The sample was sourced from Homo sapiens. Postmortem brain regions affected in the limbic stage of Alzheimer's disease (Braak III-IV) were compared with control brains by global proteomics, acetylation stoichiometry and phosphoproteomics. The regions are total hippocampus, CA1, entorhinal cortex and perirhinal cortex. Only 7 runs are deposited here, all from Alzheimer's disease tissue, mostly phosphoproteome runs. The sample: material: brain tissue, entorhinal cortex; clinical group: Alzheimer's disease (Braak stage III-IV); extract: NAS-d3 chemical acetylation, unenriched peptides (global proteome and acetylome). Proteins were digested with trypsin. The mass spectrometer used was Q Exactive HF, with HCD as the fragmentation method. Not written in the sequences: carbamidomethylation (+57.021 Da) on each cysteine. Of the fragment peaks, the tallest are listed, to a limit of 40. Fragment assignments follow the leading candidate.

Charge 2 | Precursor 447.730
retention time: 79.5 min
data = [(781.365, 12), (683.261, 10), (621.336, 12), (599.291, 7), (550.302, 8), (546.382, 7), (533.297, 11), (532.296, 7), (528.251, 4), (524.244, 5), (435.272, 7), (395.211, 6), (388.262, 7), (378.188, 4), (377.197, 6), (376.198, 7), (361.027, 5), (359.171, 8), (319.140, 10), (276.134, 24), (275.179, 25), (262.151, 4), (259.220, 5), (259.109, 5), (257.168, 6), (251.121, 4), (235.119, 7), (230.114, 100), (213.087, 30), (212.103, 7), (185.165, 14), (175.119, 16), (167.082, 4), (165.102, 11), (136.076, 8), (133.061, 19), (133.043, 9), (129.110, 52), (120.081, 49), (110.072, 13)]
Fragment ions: 175.119 = y1 +R | 435.272 = y3 +LF | 550.302 = y4 +D | 621.336 = y5 +A | 781.365 = y6 +C | 120.081 = imm(F) | 133.043 = imm(C(cam))
First choice: LCADLFR (0.60) or ICADLFR (0.40)
Leucine and isoleucine cannot be told apart here.
Neutral mass: 893.445 Da